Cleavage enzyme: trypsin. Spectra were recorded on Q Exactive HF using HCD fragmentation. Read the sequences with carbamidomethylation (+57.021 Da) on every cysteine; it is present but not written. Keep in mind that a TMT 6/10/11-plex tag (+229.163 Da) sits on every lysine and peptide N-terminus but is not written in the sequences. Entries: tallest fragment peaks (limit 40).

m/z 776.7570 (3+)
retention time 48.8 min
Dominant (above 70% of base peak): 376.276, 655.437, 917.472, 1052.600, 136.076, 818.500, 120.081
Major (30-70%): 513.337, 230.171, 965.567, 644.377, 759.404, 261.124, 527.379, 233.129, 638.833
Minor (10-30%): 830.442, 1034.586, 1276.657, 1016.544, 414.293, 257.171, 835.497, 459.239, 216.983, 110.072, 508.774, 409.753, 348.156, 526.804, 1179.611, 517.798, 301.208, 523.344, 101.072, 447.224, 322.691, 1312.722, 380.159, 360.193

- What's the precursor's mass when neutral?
  Neutral mass = 3 × (m/z − 1.00728) = 2327.249 Da.

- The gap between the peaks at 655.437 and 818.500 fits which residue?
  The peaks are 163.063 apart, matching tyrosine (Y) with residue mass 163.063.

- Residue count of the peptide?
  The peptide is 16 residues long.

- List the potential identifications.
  - ALIQYFSPYVSADMHK - 0.99

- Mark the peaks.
  101.072 Imm-Q
110.072 Imm-H
120.081 Imm-F
136.076 Imm-Y
230.171 tag ion
233.129 int PY-CO
257.171 y2 2+
261.124 int PY
301.208 b1
322.691 y3 2+
348.156 int SPY
360.193 int PYV
376.276 y1
414.293 b2
447.224 int SPYV
459.239 y6 2+
508.774 y7 2+
513.337 y2
527.379 b3
638.833 y9 2+
644.377 y3
655.437 b4
759.404 y4
818.500 b5
830.442 y5
917.472 y6
965.567 b6
1016.544 y7
1034.586 b7-H2O
1052.600 b7
1179.611 y8
1276.657 y9
1312.722 b9

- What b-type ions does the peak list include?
  b1, b2, b3, b4, b5, b6, b7 and b9.

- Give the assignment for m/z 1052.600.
  m/z 1052.600 is b7: the first 7 residues (ALIQYFS), charge 1+.

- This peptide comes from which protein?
  COP9 signalosome complex subunit 1 (Gps1, P97834), residues 353 to 368.

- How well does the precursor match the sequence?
  That is an error of +4.4 ppm, since the calculated m/z is 776.7536.